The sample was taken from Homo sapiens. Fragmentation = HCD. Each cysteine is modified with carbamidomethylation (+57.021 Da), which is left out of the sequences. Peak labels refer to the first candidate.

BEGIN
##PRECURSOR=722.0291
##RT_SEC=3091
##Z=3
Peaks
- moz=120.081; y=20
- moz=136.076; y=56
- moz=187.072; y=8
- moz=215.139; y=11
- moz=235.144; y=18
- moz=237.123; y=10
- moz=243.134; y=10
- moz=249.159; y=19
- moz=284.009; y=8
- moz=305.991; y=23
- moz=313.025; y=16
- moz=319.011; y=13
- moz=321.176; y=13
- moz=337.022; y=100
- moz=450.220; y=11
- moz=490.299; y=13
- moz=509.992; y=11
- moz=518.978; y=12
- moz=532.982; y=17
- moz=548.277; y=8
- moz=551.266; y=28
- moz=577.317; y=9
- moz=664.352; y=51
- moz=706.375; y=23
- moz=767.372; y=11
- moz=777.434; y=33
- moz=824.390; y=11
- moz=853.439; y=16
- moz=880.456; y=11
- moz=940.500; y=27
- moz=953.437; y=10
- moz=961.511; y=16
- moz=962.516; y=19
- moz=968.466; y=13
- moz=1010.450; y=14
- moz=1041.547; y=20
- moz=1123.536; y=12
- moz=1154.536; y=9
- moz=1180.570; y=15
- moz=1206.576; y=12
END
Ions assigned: 136.076 (imm(Y)) | 321.176 (y3) | 450.220 (y4) | 551.266 (y5) | 664.352 (y6) | 777.434 (y7) | 824.390 (b8) | 940.500 (y8) | 953.437 (b9) | 1010.450 (b10) | 1041.547 (y9) | 1123.536 (b11) | 1206.576 (b12-18)
Hits:
  SDTVQHGVEGLTYLLTESSK 99%
Calculated monoisotopic mass: 2163.0695 Da
Error: -1.9 ppm
Bond coverage: 10 of 19
Protein's organism: Homo sapiens
Stretches of unproven order: S1-V8, S18-K20